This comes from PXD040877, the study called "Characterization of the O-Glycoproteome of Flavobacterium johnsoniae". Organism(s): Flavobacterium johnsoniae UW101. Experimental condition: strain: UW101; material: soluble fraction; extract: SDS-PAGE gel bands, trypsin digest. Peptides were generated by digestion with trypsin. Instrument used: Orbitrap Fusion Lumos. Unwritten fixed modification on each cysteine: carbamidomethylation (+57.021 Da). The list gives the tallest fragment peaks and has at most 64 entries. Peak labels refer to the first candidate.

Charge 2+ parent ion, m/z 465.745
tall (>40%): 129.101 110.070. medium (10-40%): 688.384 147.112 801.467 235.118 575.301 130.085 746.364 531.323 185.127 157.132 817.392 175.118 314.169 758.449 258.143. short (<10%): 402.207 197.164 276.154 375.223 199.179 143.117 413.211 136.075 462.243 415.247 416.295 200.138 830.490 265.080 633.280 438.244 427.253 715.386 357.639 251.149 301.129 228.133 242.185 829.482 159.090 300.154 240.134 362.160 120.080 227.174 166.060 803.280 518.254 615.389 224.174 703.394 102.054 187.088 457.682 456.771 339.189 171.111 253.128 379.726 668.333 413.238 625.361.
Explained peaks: y1 +K = 147.112, y2 +E = 276.154, y4 +NQ = 518.254, y5 +D = 633.280, y6 +L = 746.364, y7 +A = 817.392, b2 +IA = 185.127, b4 +LD = 413.238, y1-H2O = 129.101, y1-NH3 = 130.085, y2-H2O = 258.143, a2 = 157.132, imm(E) = 102.054
Leading candidate: IALDNQEK
Certainty: 99%
Calculated mass: 929.4818 Da; Share of listed intensity explained: 35%; Cleavages seen: 6 of 7; Protein: Efflux transporter, RND family, MFP subunit (Fjoh_1670, A5FJB1); Order taken from the database: N5-Q6
Probably mixed in: KLIAEVEK, charge 2, m/z 465.28; its peaks: b2 = 242.185, y3 = 375.223, y5 = 575.301, y6 = 688.384, y7 = 801.467